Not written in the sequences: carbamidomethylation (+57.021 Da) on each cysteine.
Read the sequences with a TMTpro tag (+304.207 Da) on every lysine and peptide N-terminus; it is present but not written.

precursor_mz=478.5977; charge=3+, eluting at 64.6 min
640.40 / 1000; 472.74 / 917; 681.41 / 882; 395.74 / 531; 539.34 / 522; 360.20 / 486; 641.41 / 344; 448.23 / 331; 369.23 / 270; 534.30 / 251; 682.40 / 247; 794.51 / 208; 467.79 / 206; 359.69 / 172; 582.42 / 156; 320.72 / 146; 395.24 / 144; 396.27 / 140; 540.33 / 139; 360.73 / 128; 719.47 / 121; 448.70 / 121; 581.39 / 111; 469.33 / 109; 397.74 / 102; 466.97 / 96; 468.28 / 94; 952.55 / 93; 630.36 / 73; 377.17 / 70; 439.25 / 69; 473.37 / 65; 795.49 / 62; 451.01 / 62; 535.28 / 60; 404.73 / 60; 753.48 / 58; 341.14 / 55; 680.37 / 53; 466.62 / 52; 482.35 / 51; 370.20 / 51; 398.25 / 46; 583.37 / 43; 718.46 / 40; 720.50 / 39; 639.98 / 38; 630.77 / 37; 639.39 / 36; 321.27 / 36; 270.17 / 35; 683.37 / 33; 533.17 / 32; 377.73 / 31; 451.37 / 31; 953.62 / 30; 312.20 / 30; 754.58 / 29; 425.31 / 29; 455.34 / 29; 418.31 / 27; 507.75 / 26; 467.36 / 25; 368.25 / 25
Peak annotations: y2 312.20 | y3 369.23 | y4 482.35 | y5 539.34 | y5++ 270.17 | y6 640.40 | y6++ 320.72 | y7 753.48 | y8++ 451.01 | b2 534.30 | b3 681.41 | b4 794.51 | b4++ 397.74 | b5++ 448.23 | b6 952.55 | b9++ 630.36 | b6-H2O++ 467.79 | precursor-H2O+++ 472.74 | y3 isotope 370.20 | b2 isotope 535.28 | y5 isotope 540.33 | y6 isotope 641.41 | b3 isotope 682.40 | y7 isotope 754.58 | b4 isotope 795.49 | b6 isotope 953.62
Rank 1: DNFLTGLGHR [0.99]
PTMs: only the fixed ones | Chemical formula: C57[13C]7H101N17[15N]2O18 | Calculated monoisotopic mass: 1432.7748 Da | Mass error: -2.4 ppm | Explained intensity: 64% | Bond coverage: 8 of 9 | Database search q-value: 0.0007 | Source protein: Beta-defensin 1 (DEFB1, O18794) | Position in protein: 22-31 | Organism: Macaca mulatta | Observed mass: 1432.771 Da | Termini: one end was not made by the enzyme

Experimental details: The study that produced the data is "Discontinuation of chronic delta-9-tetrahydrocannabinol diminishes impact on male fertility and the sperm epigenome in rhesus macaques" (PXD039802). Origin (species): Macaca mulatta. Sample details: run type: fraction series; material: seminal fluid; mixed conditions: pre-THC, moderate THC, heavy THC and post-discontinuation samples plus pooled reference. Protease used: trypsin. The instrument in this experiment was Orbitrap Fusion. Expect fragment mass errors of up to 0.5 m/z.